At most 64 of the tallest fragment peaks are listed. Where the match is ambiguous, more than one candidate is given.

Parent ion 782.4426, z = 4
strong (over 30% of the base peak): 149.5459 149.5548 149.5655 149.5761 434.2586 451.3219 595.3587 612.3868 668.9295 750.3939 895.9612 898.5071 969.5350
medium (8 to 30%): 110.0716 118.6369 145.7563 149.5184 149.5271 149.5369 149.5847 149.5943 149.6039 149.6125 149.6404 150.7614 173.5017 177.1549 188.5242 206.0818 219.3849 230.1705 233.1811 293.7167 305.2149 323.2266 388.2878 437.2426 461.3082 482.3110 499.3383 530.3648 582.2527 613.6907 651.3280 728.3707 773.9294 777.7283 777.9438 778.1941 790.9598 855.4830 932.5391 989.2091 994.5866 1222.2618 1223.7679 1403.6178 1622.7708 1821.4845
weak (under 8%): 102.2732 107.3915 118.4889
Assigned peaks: 305.2149 -> intact tag | 434.2586 -> b1 | 451.3219 -> y1 | 482.3110 -> b3++ | 499.3383 -> y3++ | 595.3587 -> b5++ | 612.3868 -> y5++ | 668.9295 -> y6++ | 773.9294 -> b8++ | 777.9438 -> precursor-H2O++++ | 778.1941 -> precursor-NH3++++ | 790.9598 -> y8++ | 855.4830 -> y9++ | 895.9612 -> b10++ | 898.5071 -> y15+++ | 969.5350 -> y11++ | 1223.7679 -> y5
Putative IDs:
1. [TMTpro]-EPK[TMTpro]PEPMEEDLPENK[TMTpro]K[TMTpro] - very high
Molecular formula: C114[13C]28H232N24[15N]8O42S
Monoisotopic mass: 3125.7425 Da
Precursor error: -0.4 ppm
Cleavages seen: 9 of 15
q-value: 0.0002
From protein: Stress-induced-phosphoprotein 1 (Stip1, Q60864)
Organism: Mus musculus

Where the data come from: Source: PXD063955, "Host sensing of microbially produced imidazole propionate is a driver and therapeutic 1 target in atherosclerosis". Species: Mus musculus. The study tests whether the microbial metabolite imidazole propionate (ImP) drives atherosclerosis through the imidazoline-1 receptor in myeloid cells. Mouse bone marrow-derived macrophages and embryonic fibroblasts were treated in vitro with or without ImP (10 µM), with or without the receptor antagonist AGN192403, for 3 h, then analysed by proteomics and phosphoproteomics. The digestion used trypsin. Fragmentation was carried out by HCD, with Orbitrap Fusion as the instrument.